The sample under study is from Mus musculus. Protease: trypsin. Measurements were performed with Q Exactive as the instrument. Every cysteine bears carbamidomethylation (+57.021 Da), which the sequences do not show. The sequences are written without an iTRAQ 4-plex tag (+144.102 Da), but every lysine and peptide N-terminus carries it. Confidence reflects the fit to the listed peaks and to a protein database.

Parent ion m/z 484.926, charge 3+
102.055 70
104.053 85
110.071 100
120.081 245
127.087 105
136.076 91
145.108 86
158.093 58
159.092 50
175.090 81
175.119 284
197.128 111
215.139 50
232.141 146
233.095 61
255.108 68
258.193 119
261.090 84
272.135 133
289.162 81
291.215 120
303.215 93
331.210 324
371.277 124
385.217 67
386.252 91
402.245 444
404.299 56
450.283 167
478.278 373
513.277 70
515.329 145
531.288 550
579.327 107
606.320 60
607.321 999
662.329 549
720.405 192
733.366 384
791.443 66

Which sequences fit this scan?
1. SVFEIAMELNR (99%)

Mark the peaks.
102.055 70 imm E
104.053 85 imm M
110.071 100 unknown
120.081 245 imm F
127.087 105 unknown
136.076 91 unknown
145.108 86 intact tag
158.093 58 y1-NH3
159.092 50 unknown
175.090 81 unknown
175.119 284 y1
197.128 111 unknown
215.139 50 unknown
232.141 146 b1
233.095 61 int(ME-CO)
255.108 68 unknown
258.193 119 unknown
261.090 84 int(ME)
272.135 133 y2-NH3
289.162 81 y2
291.215 120 unknown
303.215 93 a2
331.210 324 b2
371.277 124 unknown
385.217 67 y3-NH3
386.252 91 unknown
402.245 444 y3
404.299 56 unknown
450.283 167 a3
478.278 373 b3
513.277 70 y4-H2O
515.329 145 unknown
531.288 550 y4
579.327 107 a4
606.320 60 unknown
607.321 999 b4
662.329 549 y5
720.405 192 b5
733.366 384 y6
791.443 66 b6

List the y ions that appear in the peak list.
y1, y2, y3, y4, y5 and y6.

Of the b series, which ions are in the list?
b1, b2, b3, b4, b5 and b6.

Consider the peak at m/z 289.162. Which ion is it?
Ion: y2. m/z: 289.162. Corresponds to the last 2 residues (NR), charge 1+.

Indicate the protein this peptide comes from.
Lipoamide acyltransferase component of branched-chain alpha-keto acid dehydrogenase complex, mitochondrial (Dbt, P53395), residues 366 to 376.